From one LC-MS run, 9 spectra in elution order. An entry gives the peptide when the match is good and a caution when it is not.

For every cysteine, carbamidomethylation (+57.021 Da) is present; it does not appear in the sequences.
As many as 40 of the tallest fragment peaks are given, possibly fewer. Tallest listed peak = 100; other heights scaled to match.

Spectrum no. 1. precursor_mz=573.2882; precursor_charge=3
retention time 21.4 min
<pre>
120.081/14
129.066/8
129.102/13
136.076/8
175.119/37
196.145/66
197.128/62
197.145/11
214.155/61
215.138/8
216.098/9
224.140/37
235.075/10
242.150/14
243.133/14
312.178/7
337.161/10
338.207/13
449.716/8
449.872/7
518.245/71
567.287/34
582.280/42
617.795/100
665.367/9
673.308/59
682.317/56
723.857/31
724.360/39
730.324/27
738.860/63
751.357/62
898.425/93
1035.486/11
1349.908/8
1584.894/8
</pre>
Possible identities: {"QLLEAGAHFGH[+15.9949]QTHR": "60%", "QLLEAGAHFGHQTH[+15.9949]R": "10%"}
Peak labels, assuming the first: 120.08 -> F immonium; 129.07 -> int(AG); 175.12 -> y_1; 214.16 -> a_2; 215.14 -> int(LE-CO); 224.14 -> b_2-H2O; 242.15 -> b_2; 243.13 -> int(LE); 312.18 -> y_2; 337.16 -> int(AGAH); 338.21 -> b_3-NH3; 449.72 -> y_7^2; 518.25 -> y_8^2; 567.29 -> precursor-H2O^3; 582.28 -> y_10^2; 617.80 -> y_11^2; 665.37 -> b_7-H2O; 673.31 -> y_12-H2O^2; 682.32 -> y_12^2; 738.86 -> y_13^2; 751.36 -> y_6; 898.43 -> y_7; 1035.49 -> y_8

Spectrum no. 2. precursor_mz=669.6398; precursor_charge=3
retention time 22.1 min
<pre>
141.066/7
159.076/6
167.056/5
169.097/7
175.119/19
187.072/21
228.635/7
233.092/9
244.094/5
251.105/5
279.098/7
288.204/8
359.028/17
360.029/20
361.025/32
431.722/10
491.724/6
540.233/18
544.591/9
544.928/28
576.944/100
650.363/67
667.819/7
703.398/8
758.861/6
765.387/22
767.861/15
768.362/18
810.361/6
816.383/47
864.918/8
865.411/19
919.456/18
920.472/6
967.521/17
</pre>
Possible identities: {"YDPPAEGDKDGPN[+0.9840]GGYVVR": "99%"}
Peak labels: 175.12 -> y_1; 251.11 -> a_2; 279.10 -> b_2; 431.72 -> y_8^2; 544.59 -> y_16^3; 576.94 -> y_17^3; 650.36 -> y_6; 667.82 -> y_13^2; 758.86 -> y_15-H2O^2; 765.39 -> y_7; 767.86 -> y_15^2; 768.36 -> y_15^2 M+1; 816.38 -> y_16^2; 864.92 -> y_17^2; 919.46 -> y_9

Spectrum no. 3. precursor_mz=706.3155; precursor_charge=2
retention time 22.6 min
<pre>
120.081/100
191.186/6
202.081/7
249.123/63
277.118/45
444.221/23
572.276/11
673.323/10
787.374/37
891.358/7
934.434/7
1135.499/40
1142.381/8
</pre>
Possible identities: {"FESNFNTQATN[-17.0265]R": "70%"}
Peak labels: 120.08 -> F immonium; 202.08 -> int(SN); 249.12 -> a_2; 277.12 -> b_2; 444.22 -> y_4; 572.28 -> y_5; 673.32 -> y_6; 787.37 -> y_7; 934.43 -> y_8; 1135.50 -> y_10

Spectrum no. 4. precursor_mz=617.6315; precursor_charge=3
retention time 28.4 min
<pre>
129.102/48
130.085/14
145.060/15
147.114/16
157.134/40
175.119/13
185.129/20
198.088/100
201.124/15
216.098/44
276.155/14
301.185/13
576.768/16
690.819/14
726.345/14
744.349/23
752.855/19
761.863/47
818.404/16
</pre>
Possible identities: {"GSALAAVEGRDPQIGEEK with an aluminium ion in place of three protons (+23.958 Da); the site is not settled": "40%"}
Peak labels: 129.10 -> y_1-H2O; 130.09 -> y_1-NH3; 145.06 -> b_2; 147.11 -> y_1; 157.13 -> int(AL-CO); 185.13 -> int(AL); 198.09 -> b_3-H2O; 216.10 -> b_3; 276.16 -> y_2; 576.77 -> y_10^2; 690.82 -> y_12^2; 726.35 -> y_13^2; 752.86 -> y_14-H2O^2; 761.86 -> y_14^2; 818.40 -> y_15^2

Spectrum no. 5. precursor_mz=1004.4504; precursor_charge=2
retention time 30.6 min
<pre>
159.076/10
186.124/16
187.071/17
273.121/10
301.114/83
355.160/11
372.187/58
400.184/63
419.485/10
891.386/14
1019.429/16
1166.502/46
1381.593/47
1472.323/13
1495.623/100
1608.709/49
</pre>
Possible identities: {"GENVINSQFEEDRAAEAE": "90%"}
Peak labels: 159.08 -> a_2; 187.07 -> b_2; 273.12 -> a_3; 301.11 -> b_3; 372.19 -> a_4; 400.18 -> b_4; 1019.43 -> y_9; 1166.50 -> y_10; 1381.59 -> y_12; 1495.62 -> y_13; 1608.71 -> y_14

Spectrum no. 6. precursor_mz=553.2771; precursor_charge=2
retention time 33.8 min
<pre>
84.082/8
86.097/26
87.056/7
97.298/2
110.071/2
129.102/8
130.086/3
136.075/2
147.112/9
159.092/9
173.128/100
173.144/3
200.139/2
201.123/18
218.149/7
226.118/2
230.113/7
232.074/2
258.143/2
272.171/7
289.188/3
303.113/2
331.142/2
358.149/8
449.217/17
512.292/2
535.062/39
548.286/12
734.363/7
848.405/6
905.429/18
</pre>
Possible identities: {"SLGNWVCAAK": "99%"}
Peak labels: 84.08 -> K-NH3 immonium; 86.10 -> L/I immonium; 87.06 -> N immonium; 129.10 -> y_1-H2O; 130.09 -> y_1-NH3; 147.11 -> y_1; 159.09 -> W immonium; 173.13 -> a_2; 200.14 -> y_2-H2O; 201.12 -> b_2; 218.15 -> y_2; 232.07 -> int(CA); 258.14 -> b_3; 289.19 -> y_3; 303.11 -> int(CAA); 331.14 -> int(VCA); 358.15 -> int(GNW); 449.22 -> y_4; 548.29 -> y_5; 734.36 -> y_6; 848.41 -> y_7; 905.43 -> y_8

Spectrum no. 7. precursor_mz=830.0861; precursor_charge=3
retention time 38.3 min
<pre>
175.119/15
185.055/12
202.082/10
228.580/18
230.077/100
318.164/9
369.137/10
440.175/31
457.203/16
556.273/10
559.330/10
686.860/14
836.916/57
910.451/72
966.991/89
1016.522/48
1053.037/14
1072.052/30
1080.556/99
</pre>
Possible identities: {"DNVGAVIFGQDQEIK[+14.0157]EGDEVRR": "15%", "DNVGAVIFGQDQEIKEGD[+14.0157]EVRR": "10%", "DNVGAVIFGQDQE[+14.0157]IKEGDEVRR": "5%", "DNVGAVIFGQDQEIKE[+14.0157]GDEVRR": "5%"}
Peak labels, assuming the first: 175.12 -> y_1; 202.08 -> a_2; 230.08 -> b_2; 369.14 -> b_4-NH3; 440.18 -> b_5-NH3; 457.20 -> b_5; 556.27 -> b_6; 559.33 -> y_4; 686.86 -> y_11^2; 836.92 -> y_14^2; 910.45 -> y_15^2; 966.99 -> y_16^2; 1016.52 -> y_17^2; 1072.05 -> y_19-NH3^2; 1080.56 -> y_19^2

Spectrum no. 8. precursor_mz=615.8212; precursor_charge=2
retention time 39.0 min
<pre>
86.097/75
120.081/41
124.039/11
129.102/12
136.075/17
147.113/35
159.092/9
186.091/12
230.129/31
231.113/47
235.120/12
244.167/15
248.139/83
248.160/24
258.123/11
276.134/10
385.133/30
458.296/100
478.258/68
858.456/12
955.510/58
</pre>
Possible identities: {"QFPGDDIPITK": "99%"}
Peak labels: 86.10 -> L/I immonium; 120.08 -> F immonium; 129.10 -> y_1-H2O; 147.11 -> y_1; 248.14 -> a_2; 248.16 -> y_2; 258.12 -> b_2-H2O; 276.13 -> b_2; 385.13 -> int(PGDD); 458.30 -> y_4; 478.26 -> y_9^2; 858.46 -> y_8; 955.51 -> y_9

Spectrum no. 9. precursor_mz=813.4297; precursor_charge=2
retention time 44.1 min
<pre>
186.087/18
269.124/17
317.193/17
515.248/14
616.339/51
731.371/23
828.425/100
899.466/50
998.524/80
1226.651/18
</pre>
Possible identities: {"GQTLDIVAPN[+0.9840]GLEAAR": "99%"}
Peak labels: 186.09 -> b_2; 269.12 -> b_3-H2O; 317.19 -> y_3; 515.25 -> b_5; 616.34 -> y_6; 731.37 -> y_7; 828.43 -> y_8; 899.47 -> y_9; 998.52 -> y_10; 1226.65 -> y_12

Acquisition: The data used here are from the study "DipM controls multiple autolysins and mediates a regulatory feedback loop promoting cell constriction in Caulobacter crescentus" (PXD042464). Biological source: Caulobacter vibrioides. The proteins had been digested by trypsin. The fragmentation method was HCD, and the measurements were made on Q Exactive Plus.